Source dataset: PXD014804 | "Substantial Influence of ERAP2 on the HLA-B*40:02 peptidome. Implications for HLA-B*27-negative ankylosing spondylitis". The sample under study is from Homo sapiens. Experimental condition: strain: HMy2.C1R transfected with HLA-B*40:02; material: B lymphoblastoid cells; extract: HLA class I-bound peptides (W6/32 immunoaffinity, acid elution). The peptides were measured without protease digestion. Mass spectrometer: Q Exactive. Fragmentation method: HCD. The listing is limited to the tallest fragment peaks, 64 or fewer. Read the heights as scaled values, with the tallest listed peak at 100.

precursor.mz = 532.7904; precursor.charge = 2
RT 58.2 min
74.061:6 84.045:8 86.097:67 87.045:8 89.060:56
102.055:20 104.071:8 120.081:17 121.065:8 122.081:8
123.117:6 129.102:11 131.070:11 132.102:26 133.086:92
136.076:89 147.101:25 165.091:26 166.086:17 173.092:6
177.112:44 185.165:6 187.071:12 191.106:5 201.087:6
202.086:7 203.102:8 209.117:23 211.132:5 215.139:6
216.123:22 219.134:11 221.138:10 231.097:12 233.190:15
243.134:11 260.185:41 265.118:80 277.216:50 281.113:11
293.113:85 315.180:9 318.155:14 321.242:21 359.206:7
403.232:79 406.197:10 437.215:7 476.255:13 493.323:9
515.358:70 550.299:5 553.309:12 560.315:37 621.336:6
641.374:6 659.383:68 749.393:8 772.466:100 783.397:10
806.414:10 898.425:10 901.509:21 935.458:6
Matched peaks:
84.05: imm. E-H2O
86.10: imm. L/I
102.06: imm. E
132.10: y1
136.08: imm. Y
219.13: y2
265.12: a2
293.11: b2
315.18: int RAS
406.20: b3
560.32: y5
641.37: y6-H2O
659.38: y6
772.47: y7
901.51: y8
Shortlist:
1. YEIVNRASL (confidence 99%)
Monoisotopic mass: 1063.5662 Da; Mass error: +0.0 ppm; Intensity explained: 42%; Backbone bonds with an ion: 6 of 8; Measured neutral mass: 1063.566 Da; Order not fixed by the main ion series: N5-A7
Further peaks fit a co-eluting peptide: GEHIIAGAGEL, 2+, precursor 533.78. Ions: b2 187.07, b4 437.22, b5 550.30, b6 621.34, b8 749.39, b9 806.41, b10 935.46